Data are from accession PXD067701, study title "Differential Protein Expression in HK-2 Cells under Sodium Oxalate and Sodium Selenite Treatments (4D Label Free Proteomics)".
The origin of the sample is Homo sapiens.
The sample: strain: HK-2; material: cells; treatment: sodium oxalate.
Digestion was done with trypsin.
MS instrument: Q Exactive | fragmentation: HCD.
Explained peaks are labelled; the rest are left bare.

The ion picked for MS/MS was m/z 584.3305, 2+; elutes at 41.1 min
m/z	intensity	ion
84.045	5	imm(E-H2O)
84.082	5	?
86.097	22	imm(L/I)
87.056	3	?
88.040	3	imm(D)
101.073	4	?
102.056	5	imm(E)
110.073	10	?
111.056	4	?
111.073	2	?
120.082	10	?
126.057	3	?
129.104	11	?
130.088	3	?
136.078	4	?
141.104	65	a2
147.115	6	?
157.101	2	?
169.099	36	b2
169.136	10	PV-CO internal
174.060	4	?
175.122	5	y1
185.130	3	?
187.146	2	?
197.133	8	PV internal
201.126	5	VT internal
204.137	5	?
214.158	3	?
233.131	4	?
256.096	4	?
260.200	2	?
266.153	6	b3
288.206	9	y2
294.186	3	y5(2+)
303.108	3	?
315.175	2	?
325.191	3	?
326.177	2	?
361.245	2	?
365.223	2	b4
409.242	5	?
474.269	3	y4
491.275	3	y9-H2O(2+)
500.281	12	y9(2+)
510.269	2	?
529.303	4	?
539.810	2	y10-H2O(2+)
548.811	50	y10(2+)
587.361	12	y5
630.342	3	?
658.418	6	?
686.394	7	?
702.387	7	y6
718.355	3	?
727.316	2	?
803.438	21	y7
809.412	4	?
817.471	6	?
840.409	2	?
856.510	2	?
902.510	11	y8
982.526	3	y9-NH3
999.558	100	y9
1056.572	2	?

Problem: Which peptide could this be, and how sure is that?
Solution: APPVTDLGELR (firm, 99%)

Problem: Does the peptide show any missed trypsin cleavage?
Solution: Missed cleavages: none.

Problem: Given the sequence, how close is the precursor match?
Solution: Theoretical m/z = 584.3220, thus error = +14.5 ppm.